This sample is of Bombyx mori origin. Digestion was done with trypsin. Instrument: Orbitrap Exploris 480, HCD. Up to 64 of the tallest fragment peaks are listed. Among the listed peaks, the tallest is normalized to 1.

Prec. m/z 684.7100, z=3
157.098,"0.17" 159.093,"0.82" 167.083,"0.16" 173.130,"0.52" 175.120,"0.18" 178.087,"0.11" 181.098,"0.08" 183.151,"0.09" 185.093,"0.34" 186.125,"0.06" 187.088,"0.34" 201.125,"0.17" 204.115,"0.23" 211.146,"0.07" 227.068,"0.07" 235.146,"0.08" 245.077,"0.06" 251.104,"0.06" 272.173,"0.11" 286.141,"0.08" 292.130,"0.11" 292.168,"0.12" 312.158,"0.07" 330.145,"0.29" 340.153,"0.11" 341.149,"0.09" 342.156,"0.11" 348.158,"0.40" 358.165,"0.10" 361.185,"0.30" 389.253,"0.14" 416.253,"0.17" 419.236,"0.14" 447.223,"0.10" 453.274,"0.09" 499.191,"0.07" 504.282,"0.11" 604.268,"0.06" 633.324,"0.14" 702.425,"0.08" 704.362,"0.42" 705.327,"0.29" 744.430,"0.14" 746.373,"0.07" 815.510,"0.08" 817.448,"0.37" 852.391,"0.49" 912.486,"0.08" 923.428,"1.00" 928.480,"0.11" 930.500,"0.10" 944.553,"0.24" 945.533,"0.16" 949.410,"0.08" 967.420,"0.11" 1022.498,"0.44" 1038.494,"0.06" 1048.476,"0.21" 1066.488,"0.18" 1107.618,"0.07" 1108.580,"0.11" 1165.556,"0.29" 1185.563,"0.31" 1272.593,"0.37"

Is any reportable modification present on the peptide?
None.

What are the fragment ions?
389.253 y4 | 504.282 y5 | 633.324 y6 | 704.362 y7 | 817.448 y8 | 1108.580 y10 | 201.125 b2 | 702.425 b6 | 815.510 b7 | 944.553 b8 | 1107.618 b9 | 928.480 y9-NH3 | 173.130 a2 | 453.274 internal PILE

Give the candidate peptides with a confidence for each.
1. SIYKPILEYQLAEDGGKK 99%